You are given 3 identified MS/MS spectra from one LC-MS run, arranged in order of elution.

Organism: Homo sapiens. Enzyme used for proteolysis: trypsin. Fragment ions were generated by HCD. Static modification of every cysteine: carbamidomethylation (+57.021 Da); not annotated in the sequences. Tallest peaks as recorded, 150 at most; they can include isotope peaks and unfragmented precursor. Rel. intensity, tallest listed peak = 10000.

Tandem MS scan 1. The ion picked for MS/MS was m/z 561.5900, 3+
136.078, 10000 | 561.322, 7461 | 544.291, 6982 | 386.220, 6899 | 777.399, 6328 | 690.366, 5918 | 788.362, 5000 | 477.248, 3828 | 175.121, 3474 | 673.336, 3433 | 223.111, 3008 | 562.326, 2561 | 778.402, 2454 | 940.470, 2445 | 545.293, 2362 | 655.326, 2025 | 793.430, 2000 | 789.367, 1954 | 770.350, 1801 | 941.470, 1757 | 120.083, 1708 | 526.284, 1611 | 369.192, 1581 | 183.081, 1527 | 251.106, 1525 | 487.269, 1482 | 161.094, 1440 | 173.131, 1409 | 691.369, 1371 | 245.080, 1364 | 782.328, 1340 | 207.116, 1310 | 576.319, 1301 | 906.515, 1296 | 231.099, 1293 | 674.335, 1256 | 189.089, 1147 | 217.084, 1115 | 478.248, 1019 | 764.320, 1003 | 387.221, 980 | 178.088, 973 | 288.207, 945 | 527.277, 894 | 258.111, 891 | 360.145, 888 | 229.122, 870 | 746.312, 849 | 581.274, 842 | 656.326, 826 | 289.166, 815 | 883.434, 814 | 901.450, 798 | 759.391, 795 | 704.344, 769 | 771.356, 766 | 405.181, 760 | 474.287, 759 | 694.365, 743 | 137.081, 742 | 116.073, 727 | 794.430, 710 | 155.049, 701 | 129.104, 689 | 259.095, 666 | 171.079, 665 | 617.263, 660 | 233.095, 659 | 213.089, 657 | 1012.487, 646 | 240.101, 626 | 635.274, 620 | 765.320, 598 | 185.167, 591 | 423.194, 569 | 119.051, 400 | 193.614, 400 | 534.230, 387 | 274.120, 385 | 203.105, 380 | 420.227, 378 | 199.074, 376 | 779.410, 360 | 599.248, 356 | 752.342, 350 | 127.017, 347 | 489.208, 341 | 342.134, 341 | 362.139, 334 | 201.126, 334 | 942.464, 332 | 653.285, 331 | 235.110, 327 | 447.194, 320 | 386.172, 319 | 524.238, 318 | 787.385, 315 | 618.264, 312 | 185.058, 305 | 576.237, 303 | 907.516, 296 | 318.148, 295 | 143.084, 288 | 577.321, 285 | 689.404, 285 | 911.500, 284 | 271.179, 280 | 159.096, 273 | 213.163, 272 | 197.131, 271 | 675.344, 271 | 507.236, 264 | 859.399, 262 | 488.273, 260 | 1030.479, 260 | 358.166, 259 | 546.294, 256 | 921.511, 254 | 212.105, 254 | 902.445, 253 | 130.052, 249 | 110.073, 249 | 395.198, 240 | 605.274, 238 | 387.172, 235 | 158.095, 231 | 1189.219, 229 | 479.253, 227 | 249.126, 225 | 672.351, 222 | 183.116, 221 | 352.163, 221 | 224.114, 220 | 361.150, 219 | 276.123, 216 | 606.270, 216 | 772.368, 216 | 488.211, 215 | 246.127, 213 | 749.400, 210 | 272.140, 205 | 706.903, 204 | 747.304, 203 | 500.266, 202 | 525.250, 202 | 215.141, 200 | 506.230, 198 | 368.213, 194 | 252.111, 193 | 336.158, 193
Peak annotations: 120.08 [F immonium]; 158.10 [y1-NH3]; 161.09 [a2]; 171.08 [b2-H2O]; 175.12 [y1]; 189.09 [b2]; 193.61 [y3(2+)]; 201.13 [int. LD-CO]; 203.11 [int. TE-CO]; 207.12 [int. SF-CO]; 212.11 [int. PN]; 213.09 [int. TE-H2O]; 217.08 [int. DE-CO]; 229.12 [int. LD]; 231.10 [int. TE]; 235.11 [int. SF]; 245.08 [int. DE]; 249.13 [int. FT]; 258.11 [b3-H2O]; 259.10 [int. EQ[Deamidated]]; 272.14 [y2-NH3]; 276.12 [b3]; 289.17 [y2]; 318.15 [int. SFT-H2O]; 336.16 [int. SFT]; 342.13 [int. TEQ[Deamidated]-H2O]; 358.17 [int. Q[Deamidated]LD]; 360.15 [int. TEQ[Deamidated]]; 361.15 [int. TEQ[Deamidated] 13C]; 369.19 [y3-NH3]; 386.17 [y7-NH3(2+)]; 386.22 [y3]; 387.22 [y3 13C]; 395.20 [a4]; 405.18 [b4-H2O]; 423.19 [b4]; 487.27 [y4]; 488.27 [y4 13C]; 506.23 [b5-H2O]; 507.24 [y9-NH3(2+)]; 524.24 [b5]; 526.28 [y5-H2O]; 544.29 [y5]; 545.29 [y5 13C]; 546.29 [y5 13C2]; 635.27 [b6-H2O]; 653.29 [b6]; 655.33 [y6-H2O]; 656.33 [y6-H2O 13C]; 673.34 [y6]; 674.34 [y6 13C]; 675.34 [y6 13C2]; 764.32 [b7-H2O]; 765.32 [b7-H2O 13C]; 770.35 [y7-H2O]; 771.36 [y7-H2O 13C]; 782.33 [b7]; 788.36 [y7]; 789.37 [y7 13C]; 883.43 [y8-H2O]; 901.45 [y8]; 902.45 [y8 13C]; 1012.49 [y9-H2O]
ID: TSSFTEQ[Deamidated]LDEGTPNR (confident, 99%)

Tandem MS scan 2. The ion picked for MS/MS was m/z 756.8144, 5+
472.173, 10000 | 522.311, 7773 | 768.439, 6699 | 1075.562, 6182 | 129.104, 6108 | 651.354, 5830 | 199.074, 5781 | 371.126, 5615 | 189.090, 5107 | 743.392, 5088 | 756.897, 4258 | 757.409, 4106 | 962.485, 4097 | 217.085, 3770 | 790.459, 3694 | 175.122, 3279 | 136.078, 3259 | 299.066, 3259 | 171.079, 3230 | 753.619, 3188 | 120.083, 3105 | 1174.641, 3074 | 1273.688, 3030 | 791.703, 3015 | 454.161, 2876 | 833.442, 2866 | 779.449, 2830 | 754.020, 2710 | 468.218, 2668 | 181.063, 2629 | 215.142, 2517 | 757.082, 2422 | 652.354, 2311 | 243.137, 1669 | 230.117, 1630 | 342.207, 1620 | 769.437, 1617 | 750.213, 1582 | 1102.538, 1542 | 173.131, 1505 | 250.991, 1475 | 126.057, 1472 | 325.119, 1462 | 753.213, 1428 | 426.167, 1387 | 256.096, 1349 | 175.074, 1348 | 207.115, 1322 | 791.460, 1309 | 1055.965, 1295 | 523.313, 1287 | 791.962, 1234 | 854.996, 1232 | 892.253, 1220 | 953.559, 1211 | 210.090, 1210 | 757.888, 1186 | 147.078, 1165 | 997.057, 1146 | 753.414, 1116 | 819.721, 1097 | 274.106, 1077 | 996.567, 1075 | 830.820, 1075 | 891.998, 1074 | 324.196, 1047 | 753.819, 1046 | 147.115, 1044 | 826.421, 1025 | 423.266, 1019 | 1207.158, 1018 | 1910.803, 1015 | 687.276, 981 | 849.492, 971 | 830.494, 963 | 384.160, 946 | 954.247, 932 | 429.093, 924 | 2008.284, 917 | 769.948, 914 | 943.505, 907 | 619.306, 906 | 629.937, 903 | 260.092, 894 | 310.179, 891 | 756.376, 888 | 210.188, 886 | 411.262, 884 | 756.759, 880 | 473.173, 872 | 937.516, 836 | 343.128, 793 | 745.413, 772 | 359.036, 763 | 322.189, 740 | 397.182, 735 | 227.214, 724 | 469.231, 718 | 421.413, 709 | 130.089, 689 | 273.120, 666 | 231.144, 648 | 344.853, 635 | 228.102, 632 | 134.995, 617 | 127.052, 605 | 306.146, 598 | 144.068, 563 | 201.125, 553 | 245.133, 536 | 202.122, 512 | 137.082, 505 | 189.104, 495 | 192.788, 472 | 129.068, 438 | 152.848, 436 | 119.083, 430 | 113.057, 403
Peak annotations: 120.08 [F immonium]; 175.12 [y1]; 189.09 [a2]; 199.07 [b2-H2O]; 217.09 [b2]; 256.10 [b3-H2O]; 260.09 [int. SGD]; 274.11 [b3]; 306.15 [int. SFA]; 322.19 [y2]; 371.13 [b4-H2O]; 472.17 [b5-H2O]; 473.17 [b5-H2O 13C]; 522.31 [y4]; 523.31 [y4 13C]; 651.35 [y5]; 652.35 [y5 13C]; 687.28 [b7-H2O]; 753.21 [prec-H2O(5+)]; 753.41 [prec-NH3(5+)]; 753.62 [prec-NH3(5+) 13C]; 753.82 [prec-NH3(5+) 13C2]; 754.02 [prec-NH3(5+) 13C3]; 779.45 [y6]; 790.46 [y13(2+)]; 855.00 [y14(2+)]; 943.51 [b17(2+)]; 996.57 [y17(2+)]
ID: ESGDTQSFAQKLQLRVPSVESLFRSPIKESLFR (fairly confident, 90%)

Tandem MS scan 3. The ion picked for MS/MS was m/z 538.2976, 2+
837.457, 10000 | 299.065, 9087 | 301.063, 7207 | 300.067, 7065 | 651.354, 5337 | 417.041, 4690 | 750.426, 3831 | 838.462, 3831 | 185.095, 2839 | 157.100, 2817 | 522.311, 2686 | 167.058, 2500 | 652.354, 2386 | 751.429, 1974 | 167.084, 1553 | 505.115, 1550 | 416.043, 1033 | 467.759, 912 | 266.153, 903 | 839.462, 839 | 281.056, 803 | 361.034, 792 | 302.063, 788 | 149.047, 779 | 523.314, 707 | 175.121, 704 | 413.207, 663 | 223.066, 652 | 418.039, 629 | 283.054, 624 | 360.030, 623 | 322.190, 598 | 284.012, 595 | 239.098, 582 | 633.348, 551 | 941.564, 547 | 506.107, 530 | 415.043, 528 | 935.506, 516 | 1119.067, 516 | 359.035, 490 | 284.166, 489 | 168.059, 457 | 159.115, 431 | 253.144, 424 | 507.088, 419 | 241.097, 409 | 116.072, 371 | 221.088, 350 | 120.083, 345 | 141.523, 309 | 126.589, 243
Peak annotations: 120.08 [F immonium]; 175.12 [y1]; 253.14 [y4-NH3(2+)]; 266.15 [int. PSV-H2O]; 284.17 [int. PSV]; 322.19 [y2]; 413.21 [int. PSVE]; 467.76 [y8(2+)]; 522.31 [y4]; 523.31 [y4 13C]; 633.35 [y5-H2O]; 651.35 [y5]; 652.35 [y5 13C]; 750.43 [y6]; 751.43 [y6 13C]; 837.46 [y7]; 838.46 [y7 13C]; 839.46 [y7 13C2]
ID: [Acetyl]-VPSVESLFR (confident, 99%)